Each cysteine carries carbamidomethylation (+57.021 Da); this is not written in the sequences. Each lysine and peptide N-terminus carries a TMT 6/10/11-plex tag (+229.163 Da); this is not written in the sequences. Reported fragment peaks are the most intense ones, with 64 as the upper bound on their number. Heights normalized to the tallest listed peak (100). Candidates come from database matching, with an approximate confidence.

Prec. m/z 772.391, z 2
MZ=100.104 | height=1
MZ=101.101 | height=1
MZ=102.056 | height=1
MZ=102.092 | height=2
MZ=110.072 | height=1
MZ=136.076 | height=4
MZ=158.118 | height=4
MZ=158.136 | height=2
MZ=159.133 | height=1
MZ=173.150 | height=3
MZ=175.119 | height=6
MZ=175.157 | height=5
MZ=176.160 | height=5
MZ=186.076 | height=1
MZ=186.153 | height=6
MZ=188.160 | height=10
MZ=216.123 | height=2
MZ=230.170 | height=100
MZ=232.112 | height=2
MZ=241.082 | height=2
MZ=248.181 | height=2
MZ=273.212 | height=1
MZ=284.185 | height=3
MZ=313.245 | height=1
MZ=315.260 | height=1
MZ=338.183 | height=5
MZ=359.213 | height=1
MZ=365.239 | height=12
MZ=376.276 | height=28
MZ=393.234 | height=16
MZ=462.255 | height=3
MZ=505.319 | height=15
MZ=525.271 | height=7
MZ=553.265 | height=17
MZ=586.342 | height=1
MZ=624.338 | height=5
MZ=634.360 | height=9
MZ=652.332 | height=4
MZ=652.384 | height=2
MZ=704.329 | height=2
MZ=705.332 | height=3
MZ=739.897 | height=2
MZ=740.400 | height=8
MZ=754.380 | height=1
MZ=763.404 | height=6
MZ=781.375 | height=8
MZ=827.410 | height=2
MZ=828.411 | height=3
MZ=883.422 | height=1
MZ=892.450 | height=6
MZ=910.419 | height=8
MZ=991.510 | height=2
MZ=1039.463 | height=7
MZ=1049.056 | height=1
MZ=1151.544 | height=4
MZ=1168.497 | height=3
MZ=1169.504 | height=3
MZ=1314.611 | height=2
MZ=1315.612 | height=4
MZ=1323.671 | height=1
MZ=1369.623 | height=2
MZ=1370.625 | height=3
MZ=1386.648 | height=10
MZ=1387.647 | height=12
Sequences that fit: {"YCVEEEEK": "99%"}
Modifications: only the fixed ones
Chemical formula: C61[13C]8H108N12[15N]2O23S
Backbone bonds with an ion: 7 of 7
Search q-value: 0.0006
Precursor neutral mass: 1542.767 Da
Order taken from the database: none
Assignments:
376.276: y1
505.319: y2
634.360: y3
763.404: y4
892.450: y5
991.510: y6
1151.544: y7
393.234: b1
553.265: b2
652.332: b3
781.375: b4
910.419: b5
1039.463: b6
1168.497: b7
365.239: a1
525.271: a2
624.338: a3
102.056: imm(E)
136.076: imm(Y)
230.170: whole tag
1169.504: b7 13C

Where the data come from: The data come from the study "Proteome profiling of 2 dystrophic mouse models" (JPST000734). Species of origin: Mus musculus. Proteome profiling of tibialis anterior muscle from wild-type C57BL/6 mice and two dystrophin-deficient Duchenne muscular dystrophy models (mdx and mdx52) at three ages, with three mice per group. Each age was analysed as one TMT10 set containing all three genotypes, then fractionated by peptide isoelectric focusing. Proteolysis: trypsin. Fragmentation was carried out by HCD, with Q Exactive as the instrument.